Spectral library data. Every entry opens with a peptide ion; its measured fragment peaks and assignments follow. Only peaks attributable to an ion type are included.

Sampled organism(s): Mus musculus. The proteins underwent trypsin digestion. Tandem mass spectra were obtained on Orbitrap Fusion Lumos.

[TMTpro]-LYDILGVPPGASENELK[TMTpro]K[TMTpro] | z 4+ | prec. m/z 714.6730
136.075 3 imm. Y
155.081 3 int PG
226.118 3 int PGA
252.133 2 int PPG
305.214 8 whole tag
313.150 1 int PGAS
323.171 2 int PPGA
390.303 4 a1+
418.298 17 b1+
442.193 2 int PGASE
442.314 5 y2++
451.319 17 y1+
539.245 2 int PPGASE
581.361 7 b2+
696.388 74 b3+
781.476 6 a4+
809.471 56 b4+
883.620 2 y2+
922.555 17 b5+
979.577 57 b6+
996.705 6 y3+
1050.650 4 a7+
1078.645 12 b7+
1125.748 4 y4+
1239.789 7 y5+
1368.835 3 y6+
1455.865 8 y7+
1526.891 3 y8+
1583.923 15 y9+
1662.967 2 y10-H2O+
1680.975 44 y10+
1760.013 3 y11-H2O+
1778.028 100 y11+
ID confidence: 0.99

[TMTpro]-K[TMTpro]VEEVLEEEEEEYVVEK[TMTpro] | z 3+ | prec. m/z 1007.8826
136.075 12 imm. Y
231.097 6 int EE-CO
241.081 12 int EE-H2O
259.092 17 int EE
293.113 5 int EY
305.214 31 whole tag
369.261 5 b1++
370.124 10 int EEE-H2O
388.135 8 int EEE
422.154 5 int EEY
451.319 62 y1+
562.352 8 y2-H2O+
580.362 60 y2+
679.430 68 y3+
737.515 13 b1+
778.498 35 y4+
941.559 15 y5+
965.626 25 b3+
1032.533 4 b12-NH3++
1066.675 5 a4+
1070.603 9 y6+
1094.668 100 b4+
1165.742 12 a5+
1193.737 84 b5+
1306.821 59 b6+
1435.863 75 b7+
1564.906 58 b8+
1693.948 49 b9+
1822.990 35 b10+
1952.030 41 b11+
2081.075 34 b12+
2244.131 7 b13+
ID confidence: 0.99

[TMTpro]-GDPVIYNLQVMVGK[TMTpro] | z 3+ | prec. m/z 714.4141
136.075 33 imm. Y
200.139 7 int NL-CO
203.121 4 int VM-CO
228.134 6 int NL
231.115 2 int VM
242.149 5 int LQ
249.159 4 int IY-CO
250.118 3 int YN-CO
277.154 3 int IY
278.113 18 int YN
305.214 11 whole tag
356.192 4 int NLQ
362.236 3 b1+
391.197 13 int IYN
451.319 26 y1+
477.262 38 b2+
508.340 56 y2+
574.315 13 b3+
607.409 26 y3+
645.388 12 a4+
673.383 90 b4+
738.449 30 y4+
758.471 5 a5+
786.466 100 b5+
837.517 13 y5+
949.529 26 b6+
965.575 3 y6+
1063.571 17 b7+
1176.656 20 b8+
ID confidence: 0.99

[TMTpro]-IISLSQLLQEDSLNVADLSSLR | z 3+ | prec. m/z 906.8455
173.128 12 int IS-CO
175.118 32 y1+
183.112 9 int IS-H2O
199.180 7 int LL-CO
201.122 13 int IS
214.118 6 int NV
216.097 18 int SQ
227.174 6 int LL
230.113 6 int QE-CO
242.149 17 int QL
258.107 7 int QE
271.176 9 y2-NH3+
288.202 7 y2+
305.213 16 whole tag
375.234 16 y3+
390.302 17 a1+
418.297 58 b1+
462.266 24 y4+
531.381 75 b2+
575.350 87 y5+
600.403 47 b3-H2O+
618.413 94 b3+
690.376 33 y6+
703.503 6 a4+
713.486 21 b4-H2O+
731.497 79 b4+
761.413 65 y7+
800.519 79 b5-H2O+
818.529 78 b5+
860.484 40 y8+
918.591 9 a6+
928.576 67 b6-H2O+
946.586 100 b6+
957.499 11 y9-NH3+
974.524 65 y9+
1031.680 8 a7+
1059.671 85 b7+
1087.607 27 y10+
1172.754 24 b8+
1174.640 58 y11+
1289.667 57 y12+
1400.694 19 y13-H2O+
1418.708 49 y13+
1528.754 6 y14-H2O+
1529.743 25 y14-NH3+
1546.767 34 y14+
1659.850 13 y15+
ID confidence: 0.99

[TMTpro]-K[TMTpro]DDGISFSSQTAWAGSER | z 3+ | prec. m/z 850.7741
120.080 5 imm. F
158.092 6 y1-NH3+
159.091 13 imm. W
175.119 36 y1+
305.214 13 whole tag
426.774 8 b2++
431.188 11 y4-NH3+
448.215 18 y4+
502.225 8 y5-NH3+
519.252 30 y5+
677.387 6 b7-H2O++
688.305 6 y6-NH3+
705.330 23 y6+
737.516 6 b1+
776.367 32 y7+
877.414 30 y8+
967.569 46 b3+
988.450 10 y9-NH3+
1005.474 18 y9+
1024.590 31 b4+
1092.505 29 y10+
1109.679 28 a5+
1137.675 25 b5+
1179.538 40 y11+
1206.697 16 b6-H2O+
1224.707 26 b6+
1326.606 29 y12+
1371.774 13 b7+
1395.626 6 y13-H2O+
1413.637 49 y13+
1440.796 6 b8-H2O+
1458.806 10 b8+
1526.722 6 y14+
1545.839 9 b9+
1565.731 12 y15-H2O+
1583.742 100 y15+
1673.897 8 b10+
1681.748 7 y16-NH3+
1698.769 33 y16+
1756.931 9 b11-H2O+
1813.797 11 y17+
2550.305 27 parent+
ID confidence: 0.99